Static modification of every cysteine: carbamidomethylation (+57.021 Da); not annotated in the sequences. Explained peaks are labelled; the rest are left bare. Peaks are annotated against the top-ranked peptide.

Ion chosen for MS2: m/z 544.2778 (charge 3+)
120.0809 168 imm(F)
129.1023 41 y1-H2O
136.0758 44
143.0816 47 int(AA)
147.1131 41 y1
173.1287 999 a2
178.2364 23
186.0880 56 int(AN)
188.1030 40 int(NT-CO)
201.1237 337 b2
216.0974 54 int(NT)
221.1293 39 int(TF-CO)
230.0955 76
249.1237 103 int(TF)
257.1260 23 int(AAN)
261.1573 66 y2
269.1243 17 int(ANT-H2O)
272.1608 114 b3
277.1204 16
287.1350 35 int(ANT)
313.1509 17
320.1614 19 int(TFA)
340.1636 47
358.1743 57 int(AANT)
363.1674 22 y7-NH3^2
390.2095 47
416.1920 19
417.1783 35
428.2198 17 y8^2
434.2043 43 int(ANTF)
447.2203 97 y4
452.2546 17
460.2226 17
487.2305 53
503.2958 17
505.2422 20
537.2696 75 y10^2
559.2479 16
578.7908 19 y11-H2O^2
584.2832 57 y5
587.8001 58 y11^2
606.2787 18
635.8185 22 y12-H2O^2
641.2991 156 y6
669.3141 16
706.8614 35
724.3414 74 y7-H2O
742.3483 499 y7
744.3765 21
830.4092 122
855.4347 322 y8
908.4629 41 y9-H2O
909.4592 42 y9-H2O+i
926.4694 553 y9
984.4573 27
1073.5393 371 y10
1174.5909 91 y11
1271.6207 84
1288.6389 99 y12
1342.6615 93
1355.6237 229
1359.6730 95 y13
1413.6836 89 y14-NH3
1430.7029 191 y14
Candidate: SLAANTFAITGHGENK
Probability: 99%
Modifications: none
Formula: C70H111N21O24
Monoisotopic mass: 1629.8111 Da
Error: +0.3 ppm
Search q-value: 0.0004
Neutral mass: 1629.812 Da
Order not shown by the fragments: S1-L2, G13-E14

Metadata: Species listed for the study: Spodoptera frugiperda and Trichoplusia ni. The sample: strain: High Five; material: cells; extract: tryptic peptides, high pH reversed-phase prefractionated; method: MaxQuant Andromeda peak list, HCD FTMS. Proteins were digested with trypsin. Where isotope peaks gave a fragment's charge, it was converted to its singly charged m/z.